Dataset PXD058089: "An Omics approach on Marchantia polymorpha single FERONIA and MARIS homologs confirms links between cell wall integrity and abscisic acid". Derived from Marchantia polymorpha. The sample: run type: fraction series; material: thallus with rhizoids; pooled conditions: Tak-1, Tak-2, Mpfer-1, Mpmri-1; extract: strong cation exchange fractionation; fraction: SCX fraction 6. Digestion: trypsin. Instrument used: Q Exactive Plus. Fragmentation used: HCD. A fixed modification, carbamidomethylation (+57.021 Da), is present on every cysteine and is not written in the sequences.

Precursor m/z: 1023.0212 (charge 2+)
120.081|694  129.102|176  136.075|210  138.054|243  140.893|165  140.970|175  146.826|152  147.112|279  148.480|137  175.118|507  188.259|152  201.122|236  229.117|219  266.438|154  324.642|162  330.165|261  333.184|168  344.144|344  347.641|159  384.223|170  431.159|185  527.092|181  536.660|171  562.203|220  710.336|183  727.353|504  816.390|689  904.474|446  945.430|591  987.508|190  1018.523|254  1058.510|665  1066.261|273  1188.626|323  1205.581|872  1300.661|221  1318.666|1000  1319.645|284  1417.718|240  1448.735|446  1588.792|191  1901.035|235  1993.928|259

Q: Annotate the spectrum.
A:
y1	175.118
y8	816.390
y9	945.430
y10	1058.510
y11	1205.581
y12	1318.666
y13	1417.718
y15	1588.792
b2	229.117
b3	344.144
b7	727.353
b9	987.508
y12-18	1300.661
b7-17	710.336
a2	201.122
int. LGNV	384.223
F immonium	120.081

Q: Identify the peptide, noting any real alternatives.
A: DLDLGNVLFLEGGQDGNLR
Confidence: confident